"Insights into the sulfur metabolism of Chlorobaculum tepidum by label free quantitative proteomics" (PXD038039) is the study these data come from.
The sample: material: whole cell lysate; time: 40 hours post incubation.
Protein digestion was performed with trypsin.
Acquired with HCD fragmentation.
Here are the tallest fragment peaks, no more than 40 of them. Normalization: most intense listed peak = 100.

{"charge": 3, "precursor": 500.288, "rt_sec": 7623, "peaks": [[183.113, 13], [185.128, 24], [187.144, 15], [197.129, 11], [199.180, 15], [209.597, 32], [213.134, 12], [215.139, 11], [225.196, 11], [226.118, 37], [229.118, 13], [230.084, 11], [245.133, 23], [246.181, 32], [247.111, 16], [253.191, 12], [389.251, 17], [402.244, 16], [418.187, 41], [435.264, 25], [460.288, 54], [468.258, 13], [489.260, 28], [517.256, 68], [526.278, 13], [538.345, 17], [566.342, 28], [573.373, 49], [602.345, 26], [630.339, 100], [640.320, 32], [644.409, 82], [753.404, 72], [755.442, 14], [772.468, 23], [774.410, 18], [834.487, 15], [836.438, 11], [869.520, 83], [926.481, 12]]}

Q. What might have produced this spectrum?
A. RNM[Oxidation]VLPQALATLR
Probability: 0.99
Competing matches: none found

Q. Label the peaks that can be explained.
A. int AL = 185.128, int TL-CO = 187.144, int TL-H2O = 197.129, b3++ = 209.597, int TL = 215.139, int PQ = 226.118, int M[Oxidation]V = 247.111, y3+ = 389.251, b3+ = 418.187, y8++ = 435.264, y4+ = 460.288, a4+ = 489.260, b4+ = 517.256, b5-CH4SO+ = 566.342, y5+ = 573.373, a5+ = 602.345, b5+ = 630.339, y6+ = 644.409, y7-NH3+ = 755.442, y7+ = 772.468, y8+ = 869.520, b8+ = 926.481

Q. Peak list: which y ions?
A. y3, y4, y5, y6, y7 and y8.

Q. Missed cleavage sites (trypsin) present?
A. 1 (after R1).

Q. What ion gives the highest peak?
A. The annotation at m/z 630.339 is b5+, which stands for the first 5 residues (RNMVL), charge 1+.

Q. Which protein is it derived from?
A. arsenite-transporting ATPase (CT2070, Q8KAT5), residues 362 to 374.